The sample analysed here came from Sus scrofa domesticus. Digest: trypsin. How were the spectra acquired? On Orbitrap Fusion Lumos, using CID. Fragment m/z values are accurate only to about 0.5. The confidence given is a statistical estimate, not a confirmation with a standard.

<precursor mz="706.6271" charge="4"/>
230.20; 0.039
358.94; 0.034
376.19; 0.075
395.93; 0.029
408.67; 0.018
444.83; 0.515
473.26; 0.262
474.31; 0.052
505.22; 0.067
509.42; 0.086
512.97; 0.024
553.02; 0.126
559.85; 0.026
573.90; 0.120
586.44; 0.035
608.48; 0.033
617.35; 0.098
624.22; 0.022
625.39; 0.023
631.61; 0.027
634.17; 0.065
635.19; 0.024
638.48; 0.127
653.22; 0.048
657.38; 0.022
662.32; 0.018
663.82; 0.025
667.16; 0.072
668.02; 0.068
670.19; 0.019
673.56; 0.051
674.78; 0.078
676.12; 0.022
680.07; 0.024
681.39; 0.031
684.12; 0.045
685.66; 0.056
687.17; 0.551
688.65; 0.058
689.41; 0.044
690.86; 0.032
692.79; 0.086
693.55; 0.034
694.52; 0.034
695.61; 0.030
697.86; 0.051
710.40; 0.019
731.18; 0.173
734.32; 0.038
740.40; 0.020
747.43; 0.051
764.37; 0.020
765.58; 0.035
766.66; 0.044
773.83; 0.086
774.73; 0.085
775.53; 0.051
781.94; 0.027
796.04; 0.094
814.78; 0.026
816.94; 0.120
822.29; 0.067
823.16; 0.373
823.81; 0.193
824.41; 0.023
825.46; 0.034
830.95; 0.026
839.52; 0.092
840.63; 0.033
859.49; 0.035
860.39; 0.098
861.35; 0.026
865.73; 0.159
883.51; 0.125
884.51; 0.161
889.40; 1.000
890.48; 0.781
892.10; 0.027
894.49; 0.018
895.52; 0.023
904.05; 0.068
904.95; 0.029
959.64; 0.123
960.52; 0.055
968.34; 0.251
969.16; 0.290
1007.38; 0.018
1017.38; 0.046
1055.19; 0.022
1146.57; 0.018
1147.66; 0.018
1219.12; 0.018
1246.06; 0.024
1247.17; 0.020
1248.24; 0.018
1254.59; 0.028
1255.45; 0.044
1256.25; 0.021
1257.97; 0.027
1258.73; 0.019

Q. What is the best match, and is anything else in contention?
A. {"[+229.1629]-EK[+229.1629]GDEEEEGEEK[+229.1629]LEEK[+229.1629]": "99%"}

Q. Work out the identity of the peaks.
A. y1 (376.19); b4^2 (444.83); y2 (505.22); b5^2 (509.42); y5^2 (553.02); b6^2 (573.90); y3-17 or y6^2 (617.35); b7^2 (638.48); b9^2 or b13^3 (731.18); y4 (747.43); b10^2 (796.04); y10^2 (839.52); b11^2 (860.39); y11^2 (904.05); y12-18^2 (959.64); y12^2 (968.34); b6 (1146.57)

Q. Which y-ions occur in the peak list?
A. y1, y2, y4, y5, y10, y11 and y12.

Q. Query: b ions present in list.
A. b4, b5, b6, b7, b10 and b11.